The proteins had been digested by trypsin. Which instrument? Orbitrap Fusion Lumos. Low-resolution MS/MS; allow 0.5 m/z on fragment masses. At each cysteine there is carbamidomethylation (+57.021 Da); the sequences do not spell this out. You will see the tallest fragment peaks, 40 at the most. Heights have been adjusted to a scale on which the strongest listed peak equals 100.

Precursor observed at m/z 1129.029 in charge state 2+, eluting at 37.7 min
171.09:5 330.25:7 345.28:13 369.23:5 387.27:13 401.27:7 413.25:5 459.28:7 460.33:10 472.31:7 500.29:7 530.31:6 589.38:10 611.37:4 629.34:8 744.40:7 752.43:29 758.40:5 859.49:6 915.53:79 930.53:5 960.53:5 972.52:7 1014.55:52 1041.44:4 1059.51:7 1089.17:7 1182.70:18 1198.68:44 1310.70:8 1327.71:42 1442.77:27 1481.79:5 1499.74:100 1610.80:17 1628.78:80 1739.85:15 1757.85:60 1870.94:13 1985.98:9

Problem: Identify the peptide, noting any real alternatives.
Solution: AVTDLEEGDEALVYYEDVAR (very strong)

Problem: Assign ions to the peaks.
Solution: 171.09 [b2] | 345.28 [y3] | 369.23 [b4-H2O] | 387.27 [b4] | 460.33 [y4] | 472.31 [a5] | 500.29 [b5] | 589.38 [y5] | 611.37 [b6-H2O] | 629.34 [b6] | 752.43 [y6] | 758.40 [b7] | 915.53 [y7] | 930.53 [b9] | 1014.55 [y8] | 1041.44 [b10-H2O] | 1059.51 [b10] | 1198.68 [y10] | 1310.70 [y11-NH3] | 1327.71 [y11] | 1442.77 [y12] | 1481.79 [y13-H2O] | 1499.74 [y13] | 1610.80 [y14-H2O] | 1628.78 [y14] | 1739.85 [y15-H2O] | 1757.85 [y15] | 1870.94 [y16] | 1985.98 [y17]

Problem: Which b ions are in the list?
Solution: b2, b4, b5, b6, b7, b9 and b10.

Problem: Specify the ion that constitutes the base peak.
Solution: That peak, m/z 1499.74, is y13: the last 13 residues (GDEALVYYEDVAR), charge 1+.

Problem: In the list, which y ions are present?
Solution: y3, y4, y5, y6, y7, y8, y10, y11, y12, y13, y14, y15, y16 and y17.